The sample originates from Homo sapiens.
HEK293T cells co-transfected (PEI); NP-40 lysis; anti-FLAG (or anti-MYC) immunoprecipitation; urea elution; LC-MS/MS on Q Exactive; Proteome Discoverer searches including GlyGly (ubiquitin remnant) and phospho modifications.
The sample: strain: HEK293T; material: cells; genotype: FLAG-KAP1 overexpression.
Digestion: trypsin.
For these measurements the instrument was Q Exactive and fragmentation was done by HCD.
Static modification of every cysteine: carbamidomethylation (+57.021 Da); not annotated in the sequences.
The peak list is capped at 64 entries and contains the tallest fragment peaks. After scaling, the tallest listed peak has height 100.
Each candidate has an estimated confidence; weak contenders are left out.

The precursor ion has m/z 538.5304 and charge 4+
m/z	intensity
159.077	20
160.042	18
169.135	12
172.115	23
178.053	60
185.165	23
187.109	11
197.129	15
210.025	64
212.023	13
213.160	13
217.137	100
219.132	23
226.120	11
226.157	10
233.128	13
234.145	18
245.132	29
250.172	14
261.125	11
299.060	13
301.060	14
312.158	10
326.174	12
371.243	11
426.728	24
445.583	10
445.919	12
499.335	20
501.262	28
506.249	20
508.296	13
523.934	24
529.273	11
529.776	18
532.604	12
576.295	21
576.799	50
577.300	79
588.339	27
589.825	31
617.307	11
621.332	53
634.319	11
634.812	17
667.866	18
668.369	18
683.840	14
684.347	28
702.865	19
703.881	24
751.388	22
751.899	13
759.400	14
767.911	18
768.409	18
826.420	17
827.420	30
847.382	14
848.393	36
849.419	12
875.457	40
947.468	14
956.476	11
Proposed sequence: ASGSVSQQDIYGEKIPKESK
Confidence: 0.90
Competing matches: none close
PTMs: none | Theoretical neutral mass: 2150.0855 Da | Precursor mass error: +3.2 ppm | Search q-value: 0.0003 | Protein: Zinc finger protein 555 (ZNF555, Q8NEP9) | Residues: 51-70 | Taxon: Homo sapiens | Observed mass: 2150.092 Da | Residues whose order the peaks leave open: A1-S2, G3-V5, S6-Q7, D9-I10, G12-I15, P16-E18, S19-K20
Ion assignments:
159.077	20	b2
160.042	18	?
169.135	12	?
172.115	23	?
178.053	60	?
185.165	23	?
187.109	11	?
197.129	15	?
210.025	64	?
212.023	13	?
213.160	13	?
217.137	100	?
219.132	23	?
226.120	11	?
226.157	10	?
233.128	13	?
234.145	18	y2
245.132	29	?
250.172	14	?
261.125	11	?
299.060	13	?
301.060	14	?
312.158	10	?
326.174	12	?
371.243	11	?
426.728	24	?
445.583	10	?
445.919	12	?
499.335	20	?
501.262	28	?
506.249	20	?
508.296	13	y9++
523.934	24	?
529.273	11	?
529.776	18	?
532.604	12	?
576.295	21	?
576.799	50	?
577.300	79	?
588.339	27	y5
589.825	31	y10++
617.307	11	?
621.332	53	?
634.319	11	?
634.812	17	?
667.866	18	?
668.369	18	?
683.840	14	?
684.347	28	?
702.865	19	?
703.881	24	y12++
751.388	22	?
751.899	13	?
759.400	14	y13-NH3++
767.911	18	y13++
768.409	18	y13++ isotope
826.420	17	?
827.420	30	?
847.382	14	?
848.393	36	?
849.419	12	?
875.457	40	y15++
947.468	14	?
956.476	11	?